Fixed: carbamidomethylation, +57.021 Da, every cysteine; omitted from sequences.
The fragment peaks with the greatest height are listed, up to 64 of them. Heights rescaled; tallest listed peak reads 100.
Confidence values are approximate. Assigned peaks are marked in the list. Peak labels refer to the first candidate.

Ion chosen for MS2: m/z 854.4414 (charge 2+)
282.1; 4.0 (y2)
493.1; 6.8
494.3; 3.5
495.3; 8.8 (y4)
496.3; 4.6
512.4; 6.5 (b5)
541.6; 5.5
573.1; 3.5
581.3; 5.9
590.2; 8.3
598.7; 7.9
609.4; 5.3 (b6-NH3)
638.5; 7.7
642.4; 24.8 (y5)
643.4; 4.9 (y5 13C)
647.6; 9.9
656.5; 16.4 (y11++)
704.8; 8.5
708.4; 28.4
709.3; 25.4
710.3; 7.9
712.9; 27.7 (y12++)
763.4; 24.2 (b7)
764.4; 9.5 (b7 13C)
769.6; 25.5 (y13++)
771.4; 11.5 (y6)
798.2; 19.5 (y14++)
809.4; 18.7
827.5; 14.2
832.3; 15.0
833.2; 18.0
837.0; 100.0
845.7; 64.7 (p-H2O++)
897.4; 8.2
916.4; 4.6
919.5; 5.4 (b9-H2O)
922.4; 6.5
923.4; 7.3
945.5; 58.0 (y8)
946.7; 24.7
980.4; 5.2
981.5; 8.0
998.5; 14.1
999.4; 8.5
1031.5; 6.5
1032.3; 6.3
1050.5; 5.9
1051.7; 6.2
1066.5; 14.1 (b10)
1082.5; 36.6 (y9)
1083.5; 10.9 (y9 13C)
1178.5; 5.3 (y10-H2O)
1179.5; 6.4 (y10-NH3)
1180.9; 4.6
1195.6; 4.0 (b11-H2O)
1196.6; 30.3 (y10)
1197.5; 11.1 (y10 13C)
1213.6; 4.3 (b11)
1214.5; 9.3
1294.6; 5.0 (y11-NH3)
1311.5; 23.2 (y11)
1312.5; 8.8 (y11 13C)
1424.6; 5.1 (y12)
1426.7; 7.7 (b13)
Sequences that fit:
#1 LGLLDNHSSEFNVTR[+6.0201], near certain
Modifications: a heavy SILAC label on R15
Monoisotopic mass: 1706.8683 Da
Share of listed intensity explained: 53%
Bond coverage: 11 of 14
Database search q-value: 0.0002
Protein: Lon protease homolog, mitochondrial (LONP1, P36776)
Residues: 445-459
Residues whose order the peaks leave open: N12-V13, T14-R15

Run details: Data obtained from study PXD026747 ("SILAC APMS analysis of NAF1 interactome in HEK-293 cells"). Source organism: Homo sapiens. The sample: strain: Flp-In T-REx 293; material: cells; time: 3 h induction. Peptides were produced with trypsin as the protease. These spectra were measured on LTQ Orbitrap Elite. The fragment scans are low resolution (about ±0.5 m/z).